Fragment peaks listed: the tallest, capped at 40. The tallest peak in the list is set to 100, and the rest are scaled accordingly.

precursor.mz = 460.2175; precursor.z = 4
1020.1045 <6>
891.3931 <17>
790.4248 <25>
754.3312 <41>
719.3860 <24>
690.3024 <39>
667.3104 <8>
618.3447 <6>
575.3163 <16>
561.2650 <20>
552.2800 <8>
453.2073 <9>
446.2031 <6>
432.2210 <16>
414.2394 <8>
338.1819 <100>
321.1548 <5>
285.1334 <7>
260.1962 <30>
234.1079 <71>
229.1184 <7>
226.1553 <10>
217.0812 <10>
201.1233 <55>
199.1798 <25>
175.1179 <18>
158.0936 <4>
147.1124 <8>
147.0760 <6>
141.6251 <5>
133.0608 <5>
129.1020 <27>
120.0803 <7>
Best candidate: KPSTSGQNFHSDVDYR
Posterior probability: 0.99
Other contenders: -
Modified residues: none; Calculated mass: 1836.8391 Da; Precursor mass error: +1.0 ppm; Backbone bonds with an ion: 9 of 15; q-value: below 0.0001; Organism: Homo sapiens; Residues whose order the peaks leave open: K1-P2, S3-T4, S5-F9
Identified fragments: 120.08 [imm F], 158.09 [y1-NH3], 175.12 [y1], 226.16 [b2], 321.15 [y2-NH3], 338.18 [y2], 414.24 [b4], 446.20 [y7 2+], 453.21 [y3], 552.28 [y4], 667.31 [y5], 754.33 [y6], 891.39 [y7]

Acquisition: Sampled organism(s): Homo sapiens. Experimental condition: strain: HepG2; material: cell lysate; extract: anti-Flag pull-down; time: 24 h after adenovirus. Cleaved with trypsin. Fragmentation by HCD; spectra measured on Orbitrap Fusion.